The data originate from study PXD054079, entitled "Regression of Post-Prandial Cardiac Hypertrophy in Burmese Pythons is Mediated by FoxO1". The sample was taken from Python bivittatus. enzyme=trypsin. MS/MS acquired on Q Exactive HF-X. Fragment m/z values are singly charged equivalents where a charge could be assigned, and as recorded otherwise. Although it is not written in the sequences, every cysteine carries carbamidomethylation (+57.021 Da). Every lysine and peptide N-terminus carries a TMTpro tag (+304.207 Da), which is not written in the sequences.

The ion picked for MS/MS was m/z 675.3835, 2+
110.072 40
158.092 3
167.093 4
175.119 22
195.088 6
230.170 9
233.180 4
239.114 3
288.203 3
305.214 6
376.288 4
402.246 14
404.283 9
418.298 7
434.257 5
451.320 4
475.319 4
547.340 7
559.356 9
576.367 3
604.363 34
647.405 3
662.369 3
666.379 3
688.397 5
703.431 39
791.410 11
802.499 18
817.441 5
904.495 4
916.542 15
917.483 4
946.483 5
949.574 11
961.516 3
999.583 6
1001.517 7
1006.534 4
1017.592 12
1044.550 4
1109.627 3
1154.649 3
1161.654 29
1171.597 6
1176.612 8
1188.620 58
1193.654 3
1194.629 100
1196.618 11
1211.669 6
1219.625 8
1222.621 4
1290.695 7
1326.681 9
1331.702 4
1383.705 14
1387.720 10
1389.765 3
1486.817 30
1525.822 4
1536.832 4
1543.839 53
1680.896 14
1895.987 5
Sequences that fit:
1) VEEEIGTLR - fairly high, 90%
Modified residues: only the fixed ones | Chemical formula: C52[13C]7H101N13[15N]2O20 | Precursor error: +0.1 ppm | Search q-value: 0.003 | Organism: Python bivittatus
Annotation: 158.09 y1-NH3; 175.12 y1; 288.20 y2; 305.21 whole tag; 376.29 a1; 404.28 b1; 559.36 y5; 662.37 b3; 666.38 parent-H2O 2+; 688.40 y6; 791.41 b4; 817.44 y7; 904.50 b5; 946.48 y8; 961.52 b6; 1044.55 b7-H2O